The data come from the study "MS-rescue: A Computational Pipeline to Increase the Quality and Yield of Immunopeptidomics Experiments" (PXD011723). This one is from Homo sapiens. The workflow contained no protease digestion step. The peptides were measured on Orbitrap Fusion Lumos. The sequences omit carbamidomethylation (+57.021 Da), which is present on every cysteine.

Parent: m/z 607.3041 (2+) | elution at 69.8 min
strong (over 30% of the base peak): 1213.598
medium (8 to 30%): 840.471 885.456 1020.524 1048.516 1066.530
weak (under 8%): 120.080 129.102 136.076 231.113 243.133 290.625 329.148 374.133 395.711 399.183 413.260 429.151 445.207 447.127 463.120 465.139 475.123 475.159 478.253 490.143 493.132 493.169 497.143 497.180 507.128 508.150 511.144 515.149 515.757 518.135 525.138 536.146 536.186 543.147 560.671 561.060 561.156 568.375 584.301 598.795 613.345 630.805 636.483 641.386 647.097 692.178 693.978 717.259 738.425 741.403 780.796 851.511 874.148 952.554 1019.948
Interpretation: (-17.03)-QFDVQRKYF (0.99)
Calculated mass: 1212.5928 Da | Cleavages seen: 6 of 8 | Protein match: Nardilysin (NRDC, O43847) | Location: 275-283 | Protein's organism: Homo sapiens | Order taken from the database: Q1-F2, R6-K7
Matched peaks: 120.080 is imm. F; 136.076 is imm. Y; 231.113 is a2; 329.148 is y2; 374.133 is b3; 413.260 is internal-QRK; 478.253 is y7++; 515.757 is b8-H2O++; 598.795 is precursor-NH3++; 613.345 is y4; 741.403 is y5; 840.471 is y6; 885.456 is b7; 1020.524 is a8; 1048.516 is b8; 1213.598 is precursor